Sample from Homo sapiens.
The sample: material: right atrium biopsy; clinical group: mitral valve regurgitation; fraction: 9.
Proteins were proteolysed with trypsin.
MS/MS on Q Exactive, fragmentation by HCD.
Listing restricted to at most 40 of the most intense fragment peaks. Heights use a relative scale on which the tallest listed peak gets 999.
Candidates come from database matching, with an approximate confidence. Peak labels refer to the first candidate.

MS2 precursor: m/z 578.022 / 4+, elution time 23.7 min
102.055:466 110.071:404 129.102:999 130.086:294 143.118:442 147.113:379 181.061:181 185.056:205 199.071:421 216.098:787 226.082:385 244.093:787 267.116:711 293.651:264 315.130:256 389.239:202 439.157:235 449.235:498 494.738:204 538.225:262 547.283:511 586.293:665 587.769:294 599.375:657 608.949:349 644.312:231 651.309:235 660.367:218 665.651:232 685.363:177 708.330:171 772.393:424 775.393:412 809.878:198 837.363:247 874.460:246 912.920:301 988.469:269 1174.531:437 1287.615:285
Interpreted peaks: 102.055 is immonium E, 110.071 is immonium H, 129.102 is y1-H2O, 130.086 is y1-NH3, 147.113 is y1, 216.098 is a2, 226.082 is b2-H2O, 244.093 is b2, 293.651 is y6 2+, 315.130 is b3, 439.157 is int DEGH, 449.235 is y5, 494.738 is y10 2+, 586.293 is y6, 587.769 is y12 2+, 608.949 is y18 3+, 644.312 is y13 2+, 665.651 is y20 3+, 685.363 is y7, 772.393 is y8, 912.920 is y18 2+, 988.469 is y10, 1174.531 is y12, 1287.615 is y13
Peptide matches: {"NEAGIDEGHVIGESESVHSGASK": "very strong"}
Theoretical neutral mass: 2308.0567 Da; Matched intensity: 64%; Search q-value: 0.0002; From protein: Isoform 4 of Microtubule-associated protein 4 (MAP4, P27816-4); Order taken from the database: N1-E2, G4-I5, D6-V10, G12-E13, S14-E15, S19-S22